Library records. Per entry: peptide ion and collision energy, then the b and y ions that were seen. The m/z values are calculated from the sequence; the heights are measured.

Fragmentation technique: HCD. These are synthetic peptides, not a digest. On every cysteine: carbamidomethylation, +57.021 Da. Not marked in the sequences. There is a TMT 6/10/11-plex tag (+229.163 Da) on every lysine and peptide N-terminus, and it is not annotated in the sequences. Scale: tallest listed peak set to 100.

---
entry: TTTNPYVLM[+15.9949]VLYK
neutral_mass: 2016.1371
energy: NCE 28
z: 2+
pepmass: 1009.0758
mz_array: [331.2179,376.2757,432.2656,533.3132,539.3391,647.3562,652.4232,898.5269,907.4723,1006.5406,1011.6110,1119.6248,1266.6602,1370.7955,1478.8126]
intensity_array: [14,59,23,22,51,100,34,17,30,40,19,22,12,26,18]
label: ["b1","y1","b2","b3","y2","b4","y3","y5","b6","b7","y6","b8","b9","y9","b11"]

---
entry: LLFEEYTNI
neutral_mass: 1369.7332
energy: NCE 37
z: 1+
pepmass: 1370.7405
mz_array: [343.2543,456.3383,603.4067,732.4493,861.4919,1024.5553,1125.6029,1239.6459]
intensity_array: [100,78,43,55,45,10,2,2]
label: ["b1","b2","b3","b4","b5","b6","b7","b8"]

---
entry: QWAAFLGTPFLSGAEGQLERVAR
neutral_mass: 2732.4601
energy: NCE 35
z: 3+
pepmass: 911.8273
mz_array: [120.0811,175.1190,246.1561,251.1664,345.2245,358.2288,464.7698,501.3256,544.3081,593.3204,615.3452,636.8364,686.3823,815.4390,833.4507,865.9628,871.5108,894.4736,928.5323,946.5348,951.0156,1003.5563,1024.5498,1060.0684,1095.5869,1104.6040,1128.6119,1185.6334,1188.6266,1244.6630,1272.6655,1280.1815,1348.7251,1385.7495,1629.8707]
intensity_array: [29,58,10,26,13,84,74,13,48,13,58,10,77,71,97,10,10,48,26,52,35,61,39,45,77,77,10,13,100,16,26,35,10,10,13]
label: ["immonium F","y1","y2","y4 2+","y3","b1","y8 2+","y4","b2","y11 2+","b3","y12 2+","b4","y15 2+","b5","y16 2+","y7","y17 2+","y8","b6","y18 2+","b7","y19 2+","y20 2+","y21 2+","b8","y10","y11","y22 2+","b21 2+","y12","b22 2+","b10","y13","y15"]

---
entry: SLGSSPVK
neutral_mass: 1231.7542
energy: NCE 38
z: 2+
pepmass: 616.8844
mz_array: [317.2022,376.2757,430.2863,475.3441,487.3078,572.3969,574.3398,659.4290,661.3718,746.4610,803.4824,857.4930,916.5665]
intensity_array: [96,100,38,8,27,77,31,23,38,12,31,15,15]
label: ["b1","y1","b2","y2","b3","y3","b4","y4","b5","y5","y6","b7","y7"]

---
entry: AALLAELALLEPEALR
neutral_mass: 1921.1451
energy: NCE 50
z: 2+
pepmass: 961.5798
mz_array: [175.1190,288.2030,301.2073,359.2401,372.2444,485.3285,488.2827,585.3355,598.4125,669.4497,798.4922,911.5764,982.6135]
intensity_array: [41,5,89,13,100,60,1,22,37,27,35,6,3]
label: ["y1","y2","b1","y3","b2","b3","y4","y5","b4","b5","b6","b7","b8"]

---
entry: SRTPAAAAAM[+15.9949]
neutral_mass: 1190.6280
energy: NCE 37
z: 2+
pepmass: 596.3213
mz_array: [166.0532,237.0903,308.1275,371.7241,407.2426,442.7612,473.3033,478.2798,513.7983,574.3510,618.2916,742.4409,813.4780,884.5151,955.5522,1026.5894]
intensity_array: [35,21,3,4,15,52,5,100,69,3,1,5,13,25,30,13]
label: ["y1","y2","y3","b5 2+","b6 2+","b7 2+","b2","b8 2+","b9 2+","b3","y7","b5","b6","b7","b8","b9"]

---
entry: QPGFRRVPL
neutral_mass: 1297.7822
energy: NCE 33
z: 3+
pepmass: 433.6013
mz_array: [120.0811,229.1547,320.7163,328.2231,358.2288,394.2505,408.2399,471.2876,484.3242,486.2905,512.3030,535.8246,659.3714,941.5679]
intensity_array: [15,91,2,3,100,5,8,38,12,17,29,5,3,3]
label: ["immonium F","y2","y5 2+","y3","b1","y6 2+","b5 2+","y8 2+","y4","b6 2+","b3","b7 2+","b4","y8"]

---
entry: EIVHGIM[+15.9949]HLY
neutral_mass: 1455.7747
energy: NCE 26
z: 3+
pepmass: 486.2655
mz_array: [182.0812,295.1652,354.7157,359.2128,383.2265,439.7685,443.7156,472.2969,513.2862,571.3653,579.2595,581.8157,638.3577,692.3436,708.4242,749.3651,765.4457,878.5297,886.4240,1025.5651]
intensity_array: [7,12,11,2,9,6,6,12,37,40,3,100,6,2,3,14,1,5,3,6]
label: ["y1","y2","b4 2+","b1","b5 2+","b6 2+","y7 2+","b2","b7 2+","b3","y4","b8 2+","b9 2+","y5","b4","y6","b5","b6","y7","b7"]

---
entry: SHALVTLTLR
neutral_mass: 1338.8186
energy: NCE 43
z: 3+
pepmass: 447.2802
mz_array: [175.1190,227.6342,263.1528,288.2030,317.2022,319.6948,389.2507,454.2611,502.3347,525.2983,603.3824,638.3823,702.4509,815.5349,886.5720]
intensity_array: [32,72,22,7,30,4,12,100,13,57,31,7,15,3,2]
label: ["y1","b2 2+","b3 2+","y2","b1","b4 2+","y3","b2","y4","b3","y5","b4","y6","y7","y8"]

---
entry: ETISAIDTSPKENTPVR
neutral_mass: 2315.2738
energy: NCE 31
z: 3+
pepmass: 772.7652
mz_array: [175.1190,359.2128,460.2605,573.3445,585.3456,586.3307,628.8616,679.3855,731.4137,865.9825,872.4756,959.5247,973.5278,979.5414,1071.5884]
intensity_array: [14,14,7,7,14,7,7,100,14,7,7,43,7,7,14]
label: ["y1","b1","b2","b3","y8 2+","y5","y9 2+","y10 2+","b5","b12 2+","y14 2+","b7","b14 2+","y16 2+","b16 2+"]

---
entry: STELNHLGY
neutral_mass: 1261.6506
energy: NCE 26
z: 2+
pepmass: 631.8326
mz_array: [182.0812,239.1026,352.1867,456.2429,489.2456,512.7849,541.2956,547.2925,603.2885,660.3766,774.4195,911.4784]
intensity_array: [2,1,3,100,5,57,34,4,2,7,49,13]
label: ["y1","y2","y3","b6 2+","y4","b7 2+","b8 2+","b3","y5","b4","b5","b6"]

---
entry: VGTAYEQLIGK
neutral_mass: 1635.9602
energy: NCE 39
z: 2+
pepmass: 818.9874
mz_array: [329.2386,376.2757,386.2601,433.2972,487.3078,546.3813,558.3448,659.4653,721.4082,787.5239,850.4508,916.5665,978.5094,1079.6299,1091.5934,1150.6670,1204.6775,1251.7146,1261.6990,1308.7361]
intensity_array: [51,32,24,100,36,48,42,25,24,18,32,13,43,13,30,8,15,3,4,17]
label: ["b1","y1","b2","y2","b3","y3","b4","y4","b5","y5","b6","y6","b7","y7","b8","y8","b9","y9","b10","y10"]

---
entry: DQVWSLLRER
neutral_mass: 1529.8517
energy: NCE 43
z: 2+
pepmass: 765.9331
mz_array: [175.1190,304.1616,345.1971,460.2627,473.2557,480.2747,572.3242,593.8382,614.3560,678.8773,686.4308,758.4034,773.4628,845.4355,958.5195,959.5421,1071.6036,1186.6691]
intensity_array: [77,21,100,3,81,3,52,8,11,6,2,21,4,31,13,7,4,4]
label: ["y1","y2","b1","y3","b2","y7 2+","b3","y9 2+","b8 2+","b9 2+","y5","b4","y6","b5","b6","y7","b7","y9"]

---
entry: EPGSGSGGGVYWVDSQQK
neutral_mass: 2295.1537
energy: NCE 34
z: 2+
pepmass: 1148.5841
mz_array: [359.2128,376.2757,456.2656,504.3343,513.2870,600.3190,632.3929,657.3405,719.4249,744.3726,801.3940,834.4518,858.4155,915.4370,933.5203,969.4814,1014.5054,1119.5996,1177.5687,1282.6630,1363.6479,1381.7313,1438.7528,1462.7164,1495.7743,1552.7958,1577.7434,1639.8278,1696.8492,1920.8926,1937.9554]
intensity_array: [100,29,4,21,5,8,9,7,72,7,5,31,5,8,19,29,15,21,15,17,7,3,4,5,3,3,11,1,2,1,5]
label: ["b1","y1","b2","y2","b3","b4","y3","b5","y4","b6","b7","y5","b8","b9","y6","y17 2+","b10","y7","b11","y8","b12","y9","y10","b13","y11","y12","b14","y13","y14","b17","y17"]